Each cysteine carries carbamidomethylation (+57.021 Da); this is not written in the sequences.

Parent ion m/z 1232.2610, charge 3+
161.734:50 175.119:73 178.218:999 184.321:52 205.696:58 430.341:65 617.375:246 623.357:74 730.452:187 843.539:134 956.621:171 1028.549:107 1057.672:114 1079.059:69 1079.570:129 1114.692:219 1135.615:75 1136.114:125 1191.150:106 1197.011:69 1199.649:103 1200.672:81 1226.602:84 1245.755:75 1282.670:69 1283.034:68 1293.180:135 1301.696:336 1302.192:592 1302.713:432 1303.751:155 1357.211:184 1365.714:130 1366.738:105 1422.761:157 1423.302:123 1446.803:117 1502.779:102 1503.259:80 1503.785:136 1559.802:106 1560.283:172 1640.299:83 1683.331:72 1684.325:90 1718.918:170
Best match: EAESCDCLQGFQLTHSLGGGTGSGMGTLLISK[GG]IR 0.75; else EAESCDCLQGFQLTHSLGGGTGSGMGTLLLSK[GG]IR 0.25
These differ only by I and L, which have the same mass.
Annotation (top candidate): y1 (175.12) | y4 (617.38) | y5 (730.45) | y6 (843.54) | y7 (956.62) | y20²⁺ (1028.55) | y8 (1057.67) | y21²⁺ (1079.06) | y21²⁺ isotope (1079.57) | y9 (1114.69) | y22²⁺ (1135.62) | y22²⁺ isotope (1136.11) | y23-NH3²⁺ (1191.15) | b23²⁺ (1197.01) | y23²⁺ (1199.65) | p-NH3³⁺ (1226.60) | y25-NH3²⁺ (1293.18) | y25²⁺ (1301.70) | y25²⁺ isotope (1302.19) | y26-NH3²⁺ (1357.21) | y26²⁺ (1365.71) | y13 (1446.80) | y29²⁺ (1559.80) | y31²⁺ (1683.33) | y17 (1718.92)

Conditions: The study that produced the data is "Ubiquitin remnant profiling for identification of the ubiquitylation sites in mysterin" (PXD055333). This one is from Homo sapiens. Protease for the digest: trypsin. MS2 spectra: HCD, acquired on Orbitrap Fusion Lumos.